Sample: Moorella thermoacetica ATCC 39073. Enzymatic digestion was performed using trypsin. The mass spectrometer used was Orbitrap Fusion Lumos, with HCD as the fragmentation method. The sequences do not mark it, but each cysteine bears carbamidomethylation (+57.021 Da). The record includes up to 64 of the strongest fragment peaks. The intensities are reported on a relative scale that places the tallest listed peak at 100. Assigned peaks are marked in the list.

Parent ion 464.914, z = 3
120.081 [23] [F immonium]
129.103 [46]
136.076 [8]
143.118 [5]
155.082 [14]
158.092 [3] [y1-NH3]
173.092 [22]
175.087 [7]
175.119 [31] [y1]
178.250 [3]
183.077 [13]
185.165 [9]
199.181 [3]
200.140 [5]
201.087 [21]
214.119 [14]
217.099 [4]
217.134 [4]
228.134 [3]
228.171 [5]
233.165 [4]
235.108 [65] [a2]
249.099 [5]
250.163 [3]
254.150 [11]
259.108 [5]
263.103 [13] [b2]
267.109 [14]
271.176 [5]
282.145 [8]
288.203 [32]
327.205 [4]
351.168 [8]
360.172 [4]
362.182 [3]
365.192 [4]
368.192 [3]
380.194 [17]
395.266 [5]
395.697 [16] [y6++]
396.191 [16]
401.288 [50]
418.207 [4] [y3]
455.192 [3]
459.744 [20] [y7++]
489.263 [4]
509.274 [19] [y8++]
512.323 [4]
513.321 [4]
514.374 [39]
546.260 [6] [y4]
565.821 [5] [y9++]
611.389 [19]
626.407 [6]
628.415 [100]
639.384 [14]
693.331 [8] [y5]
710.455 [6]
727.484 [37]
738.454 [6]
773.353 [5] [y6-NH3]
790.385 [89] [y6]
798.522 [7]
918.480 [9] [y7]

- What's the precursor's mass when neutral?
  1391.720 Da, obtained as 3 × (m/z − 1.00728).

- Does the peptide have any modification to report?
  No, there is none to report.

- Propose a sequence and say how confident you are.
  DFIVKPFQQDR, 99%

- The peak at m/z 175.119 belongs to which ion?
  The annotation at m/z 175.119 is y1, which stands for the last residue (R), charge 1+.

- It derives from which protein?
  Stage 0 sporulation protein A homolog (Moth_0803, Q2RKB8), residues 100 to 110 (other genes whose proteins hold it: 1).